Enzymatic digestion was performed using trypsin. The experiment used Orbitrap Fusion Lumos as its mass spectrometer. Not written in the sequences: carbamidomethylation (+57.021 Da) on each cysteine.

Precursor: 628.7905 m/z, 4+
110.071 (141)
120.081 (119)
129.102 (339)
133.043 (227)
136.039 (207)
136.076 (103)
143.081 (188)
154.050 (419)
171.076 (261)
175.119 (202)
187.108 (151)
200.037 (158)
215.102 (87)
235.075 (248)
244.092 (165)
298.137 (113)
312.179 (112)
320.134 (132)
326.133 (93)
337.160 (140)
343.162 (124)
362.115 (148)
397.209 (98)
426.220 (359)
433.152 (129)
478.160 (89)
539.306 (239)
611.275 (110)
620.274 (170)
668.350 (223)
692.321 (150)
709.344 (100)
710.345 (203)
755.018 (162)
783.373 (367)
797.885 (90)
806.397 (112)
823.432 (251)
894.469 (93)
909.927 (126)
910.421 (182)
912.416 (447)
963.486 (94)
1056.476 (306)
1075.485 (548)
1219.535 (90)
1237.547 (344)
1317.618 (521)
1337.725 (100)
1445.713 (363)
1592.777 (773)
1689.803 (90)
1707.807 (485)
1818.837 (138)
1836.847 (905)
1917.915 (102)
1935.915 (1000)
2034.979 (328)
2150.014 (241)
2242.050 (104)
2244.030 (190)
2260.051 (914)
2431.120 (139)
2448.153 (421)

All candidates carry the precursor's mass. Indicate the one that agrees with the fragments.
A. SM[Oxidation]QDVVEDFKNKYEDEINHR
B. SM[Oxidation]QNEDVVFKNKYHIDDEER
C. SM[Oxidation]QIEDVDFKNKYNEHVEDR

Chosen: A (SM[Oxidation]QDVVEDFKNKYEDEINHR). b and y ions that find a matching peak: 18 for A, 3 for B and 3 for C.

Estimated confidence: almost certain
Matched peaks:
y1	175.119
y2	312.179
y3	426.220
y4	539.306
y5	668.350
y6	783.373
y7	912.416
y8	1075.485
y10	1317.618
y11	1445.713
y12	1592.777
y13	1707.807
y14	1836.847
y15	1935.915
y16	2034.979
y17	2150.014
b2	235.075
b4	478.160
y13-H2O	1689.803
y14-H2O	1818.837
y14-H2O++	909.927
y14-NH3++	910.421
y15-H2O	1917.915
y18-H2O	2260.051
b2-CH4SO	171.076
DV-CO internal	187.108
DV internal	215.102
QD internal	244.092
QDV internal	343.162
imm(H)	110.071
imm(F)	120.081
imm(Y)	136.076